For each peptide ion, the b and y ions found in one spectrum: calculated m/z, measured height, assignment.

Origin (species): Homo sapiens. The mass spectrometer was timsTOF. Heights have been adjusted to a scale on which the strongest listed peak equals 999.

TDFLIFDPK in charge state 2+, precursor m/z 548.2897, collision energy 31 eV
217.08	282	b2
244.17	427	y2
359.19	115	y3
364.15	415	b3
477.23	112	b4
506.26	312	y4
590.32	85	b5
619.34	999	y5
732.43	325	y6
737.39	245	b6
852.41	170	b7
879.50	524	y7
994.52	255	y8

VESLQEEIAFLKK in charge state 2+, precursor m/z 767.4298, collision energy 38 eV
229.12	466	b2
275.21	854	y2
316.15	618	b3
388.29	642	y3
429.23	279	b4
535.36	279	y4
557.29	454	b5
606.40	836	y5
686.34	908	b6
719.48	436	y6
815.38	460	b7
848.52	605	y7
928.46	272	b8
977.57	999	y8
999.50	224	b9
1105.63	351	y9
1146.57	436	b10
1218.71	381	y10
1259.65	285	b11
1305.74	212	y11
1434.78	182	y12

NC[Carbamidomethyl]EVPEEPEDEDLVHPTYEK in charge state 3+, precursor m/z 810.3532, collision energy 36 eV
275.08	157	b2
404.12	540	b3
437.23	574	y7(2+)
439.22	171	y3
493.77	358	y8(2+)
503.19	786	b4
637.32	447	y5
673.32	522	y11(2+)
729.29	272	b6
774.38	171	y6
786.36	287	y13(2+)
850.89	231	y14(2+)
858.33	145	b7
873.45	116	y7
915.41	466	y15(2+)
955.38	164	b8
963.93	999	y16(2+)
986.53	220	y8
1013.47	313	y17(2+)
1077.99	268	y18(2+)
1101.56	343	y9
1230.60	186	y10
1443.52	130	b12
1474.67	310	y12
1571.72	149	y13

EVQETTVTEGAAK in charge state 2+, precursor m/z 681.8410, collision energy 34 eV
218.15	200	y2
229.12	492	b2
346.21	455	y4
357.18	999	b3
475.25	437	y5
486.22	618	b4
576.30	237	y6
587.27	362	b5
675.37	609	y7
776.41	734	y8
787.38	418	b7
877.46	720	y9
1006.51	330	y10
1134.56	395	y11

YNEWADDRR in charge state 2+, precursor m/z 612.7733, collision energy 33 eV
278.11	843	b2
331.22	775	y2
407.16	224	b3
446.25	442	y3
593.24	299	b4
632.31	333	y5
664.27	999	b5
779.30	401	b6
818.39	781	y6
947.43	313	y7
1050.43	387	b8

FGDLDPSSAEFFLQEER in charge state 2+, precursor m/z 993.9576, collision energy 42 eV
304.16	457	y2
320.12	666	b3
433.20	339	y3
433.21	384	b4
548.24	999	b5
561.26	446	y4
645.29	401	b6
674.35	587	y5
732.32	711	b7
819.35	367	b8
821.42	435	y6
890.39	705	b9
968.48	243	y7
1019.43	378	b10
1097.53	203	y8
1166.50	339	b11
1168.56	643	y9
1255.60	271	y10
1313.57	581	b12
1342.63	406	y11
1439.68	497	y12
1554.71	164	y13
1667.79	344	y14

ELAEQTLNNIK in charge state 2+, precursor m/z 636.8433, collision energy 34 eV
243.13	109	b2
260.20	101	y2
314.17	101	b3
374.24	145	y3
443.21	80	b4
488.28	174	y4
571.27	150	b5
601.37	209	y5
672.32	74	b6
702.41	999	y6
785.40	60	b7
830.47	697	y7
959.52	659	y8
1013.49	67	b9
1030.55	233	y9
1126.57	58	b10

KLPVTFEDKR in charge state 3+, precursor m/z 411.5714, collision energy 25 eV
270.18	389	b5(2+)
303.21	592	y2
418.24	462	y3
438.31	222	b4
447.74	860	y7(2+)
496.26	999	y8(2+)
539.36	157	b5
547.28	902	y4
552.81	407	y9(2+)
686.42	264	b6
694.35	171	y5
795.40	495	y6
894.47	268	y7
991.52	134	y8

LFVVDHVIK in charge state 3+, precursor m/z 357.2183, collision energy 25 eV
260.20	738	y2
355.71	999	y6(2+)
359.27	225	y3
496.32	324	y4
611.35	702	y5
710.42	414	y6
809.49	702	y7
810.45	585	b7

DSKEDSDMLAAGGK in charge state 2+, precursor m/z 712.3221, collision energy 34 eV
261.16	999	y3
332.19	719	y4
403.23	850	y5
516.31	504	y6
575.23	784	b5
647.35	504	y7
762.38	570	y8
964.44	467	y10
1093.48	541	y11

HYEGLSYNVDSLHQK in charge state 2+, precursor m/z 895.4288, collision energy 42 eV
275.17	465	y2
301.13	305	b2
430.17	473	b3
525.31	374	y4
600.28	503	b5
612.35	648	y5
687.31	252	b6
727.37	343	y6
850.37	336	b7
940.48	999	y8
964.42	229	b8
1063.48	412	b9
1178.51	374	b10
1190.58	701	y10
1360.69	206	y12
1378.63	351	b12
1489.73	282	y13
1652.79	519	y14

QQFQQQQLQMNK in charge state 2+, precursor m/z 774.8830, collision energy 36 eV
257.12	999	b2
261.16	595	y2
392.20	595	y3
404.19	333	b3
520.25	412	y4
532.25	729	b4
633.34	714	y5
660.31	325	b5
761.40	967	y6
788.37	333	b6
889.46	246	y7
1017.51	761	y8
1145.57	547	y9
1288.61	278	b10
1292.64	246	y10